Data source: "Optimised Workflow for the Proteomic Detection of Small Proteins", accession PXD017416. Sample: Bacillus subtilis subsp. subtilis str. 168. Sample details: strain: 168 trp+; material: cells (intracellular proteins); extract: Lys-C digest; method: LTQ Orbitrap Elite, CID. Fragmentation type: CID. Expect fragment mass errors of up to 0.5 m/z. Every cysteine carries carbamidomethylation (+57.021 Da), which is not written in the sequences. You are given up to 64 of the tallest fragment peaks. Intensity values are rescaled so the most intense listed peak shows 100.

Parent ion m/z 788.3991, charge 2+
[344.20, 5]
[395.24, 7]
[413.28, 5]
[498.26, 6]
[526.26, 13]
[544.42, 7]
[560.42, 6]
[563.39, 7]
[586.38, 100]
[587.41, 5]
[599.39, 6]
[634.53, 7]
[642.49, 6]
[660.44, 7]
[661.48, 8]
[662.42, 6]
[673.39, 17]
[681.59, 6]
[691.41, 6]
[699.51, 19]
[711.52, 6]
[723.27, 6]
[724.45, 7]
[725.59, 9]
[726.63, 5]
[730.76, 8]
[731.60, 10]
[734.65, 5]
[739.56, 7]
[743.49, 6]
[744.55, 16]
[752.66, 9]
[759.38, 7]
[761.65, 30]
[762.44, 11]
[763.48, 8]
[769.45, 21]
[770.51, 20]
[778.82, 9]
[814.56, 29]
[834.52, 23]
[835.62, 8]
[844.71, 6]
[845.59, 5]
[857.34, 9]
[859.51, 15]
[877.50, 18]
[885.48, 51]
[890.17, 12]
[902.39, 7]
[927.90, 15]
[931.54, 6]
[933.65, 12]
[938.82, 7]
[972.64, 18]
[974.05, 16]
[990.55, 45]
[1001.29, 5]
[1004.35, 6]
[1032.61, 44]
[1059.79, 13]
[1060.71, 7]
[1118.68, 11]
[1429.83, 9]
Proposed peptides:
* SIDDLFADIPENVK [confident]
PTMs: none | Theoretical neutral mass: 1574.7828 Da | Error: +0.5 ppm | Explained intensity: 47% | Cleavages seen: 6 of 13 | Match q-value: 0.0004 | From protein: Probable glycine dehydrogenase (decarboxylating) subunit 1 (gcvPA, P54376) | Protein positions: 24-37 | Observed mass: 1574.784 Da | Residues the ladder does not order: S1-L5, P10-V13
Fragment assignments: {"b4-H2O": 413.28, "b5-H2O": 526.26, "b5": 544.42, "y5": 586.38, "y5 isotope": 587.41, "b6-H2O": 673.39, "y6-H2O": 681.59, "b6": 691.41, "y6": 699.51, "b7": 762.44, "y7": 814.56, "b8-H2O": 859.51, "b8": 877.50, "y8": 885.48, "b9": 990.55, "y9": 1032.61, "b13": 1429.83}